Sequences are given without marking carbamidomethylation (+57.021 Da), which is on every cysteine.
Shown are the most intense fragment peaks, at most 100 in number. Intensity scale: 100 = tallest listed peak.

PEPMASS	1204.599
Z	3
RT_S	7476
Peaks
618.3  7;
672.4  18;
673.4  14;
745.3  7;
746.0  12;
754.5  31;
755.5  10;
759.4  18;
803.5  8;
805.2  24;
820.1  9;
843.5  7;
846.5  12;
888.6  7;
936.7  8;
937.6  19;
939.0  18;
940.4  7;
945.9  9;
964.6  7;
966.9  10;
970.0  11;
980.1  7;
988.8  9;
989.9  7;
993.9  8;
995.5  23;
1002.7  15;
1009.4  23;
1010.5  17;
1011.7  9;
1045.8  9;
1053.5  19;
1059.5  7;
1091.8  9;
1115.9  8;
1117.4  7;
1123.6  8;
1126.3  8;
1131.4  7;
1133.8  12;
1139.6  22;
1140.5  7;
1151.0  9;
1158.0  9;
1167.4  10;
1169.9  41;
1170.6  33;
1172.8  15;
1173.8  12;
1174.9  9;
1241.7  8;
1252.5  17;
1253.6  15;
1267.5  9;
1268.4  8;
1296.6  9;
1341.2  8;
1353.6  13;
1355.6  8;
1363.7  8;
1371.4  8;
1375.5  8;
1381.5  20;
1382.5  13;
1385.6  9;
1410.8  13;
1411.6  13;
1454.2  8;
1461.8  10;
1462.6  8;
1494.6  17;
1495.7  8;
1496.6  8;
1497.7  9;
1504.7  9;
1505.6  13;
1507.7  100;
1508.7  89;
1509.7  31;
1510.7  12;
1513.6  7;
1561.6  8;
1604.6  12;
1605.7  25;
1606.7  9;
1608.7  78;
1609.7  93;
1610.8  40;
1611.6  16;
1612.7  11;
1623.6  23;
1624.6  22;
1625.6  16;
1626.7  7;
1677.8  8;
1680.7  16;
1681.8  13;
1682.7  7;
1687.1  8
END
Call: K(+8)LDDQSEDEALELEGPLITPGSGSIYSSPGLYSK(+8), 99%
Molecular formula: C145[13C]12H247N33[15N]4O59
Bonds covered: 15 of 33
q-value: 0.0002
Protein's organism: Homo sapiens
Ions assigned: y6 = 672.4 | y15++ = 754.5 | y7 = 759.4 | y8 = 846.5 | b17++ = 945.9 | b18++ = 1002.7 | y9 = 1009.4 | y9 isotope = 1010.5 | y21++ = 1059.5 | y22++ = 1115.9 | b10 = 1139.6 | b10 isotope = 1140.5 | b11 = 1252.5 | b11 isotope = 1253.6 | y13 = 1353.6 | b12 = 1381.5 | b12 isotope = 1382.5 | y14 = 1410.8 | y14 isotope = 1411.6 | b28-H2O++ = 1461.8 | b13 = 1494.6 | b13 isotope = 1495.7 | y15 = 1507.7 | y15 isotope = 1508.7 | b14-H2O = 1605.7 | b14-H2O isotope = 1606.7 | y16 = 1608.7 | y16 isotope = 1609.7 | b14 = 1623.6 | b15 = 1680.7

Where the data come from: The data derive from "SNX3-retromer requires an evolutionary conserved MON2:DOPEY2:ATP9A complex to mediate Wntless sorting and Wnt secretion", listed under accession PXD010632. The sample was sourced from Homo sapiens. Conditions of this sample: strain: RPE-1; material: cell lysate; extract: GFP nanotrap immunoprecipitation; silac channels: GFP (light), GFP-SNX3 (medium), GFP-SNX12 (heavy). Protease: trypsin. Tandem mass spectra were obtained on LTQ Orbitrap Velos by means of CID fragmentation. Fragment masses are of low resolution, good to about 0.5 m/z.